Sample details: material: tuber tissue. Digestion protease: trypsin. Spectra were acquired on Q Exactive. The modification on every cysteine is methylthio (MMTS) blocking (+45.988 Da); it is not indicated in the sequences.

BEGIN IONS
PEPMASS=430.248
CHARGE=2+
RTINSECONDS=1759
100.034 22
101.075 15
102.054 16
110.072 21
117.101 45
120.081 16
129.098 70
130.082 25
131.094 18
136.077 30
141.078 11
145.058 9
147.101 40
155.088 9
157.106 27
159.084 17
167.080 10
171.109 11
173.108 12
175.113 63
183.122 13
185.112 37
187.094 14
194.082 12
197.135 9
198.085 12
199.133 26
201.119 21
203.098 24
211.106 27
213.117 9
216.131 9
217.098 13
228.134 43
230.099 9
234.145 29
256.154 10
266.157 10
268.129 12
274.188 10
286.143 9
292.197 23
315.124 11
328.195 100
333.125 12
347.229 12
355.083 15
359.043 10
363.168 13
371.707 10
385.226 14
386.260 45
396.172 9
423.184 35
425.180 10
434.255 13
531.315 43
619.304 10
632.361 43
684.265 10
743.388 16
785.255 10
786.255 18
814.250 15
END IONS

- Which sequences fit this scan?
  * VQTPSISK (99%)

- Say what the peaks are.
  b2 = 228.134, y6 = 632.361, y5 = 531.315, y2 = 234.145, b2-NH3 = 211.106, y7-NH3 = 743.388, y4 = 434.255, y3 = 347.229, y5²⁺ = 266.157, y7-H2O²⁺ = 371.707, y2-H2O = 216.131